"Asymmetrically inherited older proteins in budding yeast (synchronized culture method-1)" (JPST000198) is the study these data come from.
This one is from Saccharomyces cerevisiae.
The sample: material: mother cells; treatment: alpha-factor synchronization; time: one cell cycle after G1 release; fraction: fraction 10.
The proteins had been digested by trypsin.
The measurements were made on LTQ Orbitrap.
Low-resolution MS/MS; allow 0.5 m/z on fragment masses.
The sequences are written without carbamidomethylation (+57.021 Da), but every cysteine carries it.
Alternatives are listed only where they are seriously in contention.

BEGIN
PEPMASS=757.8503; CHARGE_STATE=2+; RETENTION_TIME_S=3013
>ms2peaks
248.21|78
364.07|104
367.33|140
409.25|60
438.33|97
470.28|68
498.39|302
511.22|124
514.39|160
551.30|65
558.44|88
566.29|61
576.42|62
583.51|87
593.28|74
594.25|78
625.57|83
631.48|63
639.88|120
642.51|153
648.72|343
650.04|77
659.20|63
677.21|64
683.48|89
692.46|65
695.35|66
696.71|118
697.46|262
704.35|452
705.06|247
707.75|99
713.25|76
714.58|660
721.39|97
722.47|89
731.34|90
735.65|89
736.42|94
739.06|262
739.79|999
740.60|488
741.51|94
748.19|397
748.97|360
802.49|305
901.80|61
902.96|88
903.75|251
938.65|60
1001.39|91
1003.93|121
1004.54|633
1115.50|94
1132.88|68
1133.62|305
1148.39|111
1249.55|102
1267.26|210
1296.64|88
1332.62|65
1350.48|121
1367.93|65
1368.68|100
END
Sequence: MSYETTCQFLTK(+6)
Posterior probability: 0.99
Close rivals: n/a
Formula: C59[13C]6H101N15O22S2
Precursor mass error: -1.8 ppm
Intensity explained: 29%
Cleavages seen: 8 of 11
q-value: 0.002
Precursor neutral mass: 1513.686 Da
Stretches of unproven order: L10-K12
Identified fragments: b3-H2O 364.07, y3 367.33, b4 511.22, y4 514.39, y9-H2O^2 558.44, b5-H2O 594.25, y10-H2O^2 639.88, y5 642.51, y10^2 648.72, y11-H2O^2 683.48, y11^2 692.46, b6-H2O 695.35, b6 713.25, y6 802.49, b8 1001.39, y8 1004.54, y9 1133.62, b9 1148.39, y10 1296.64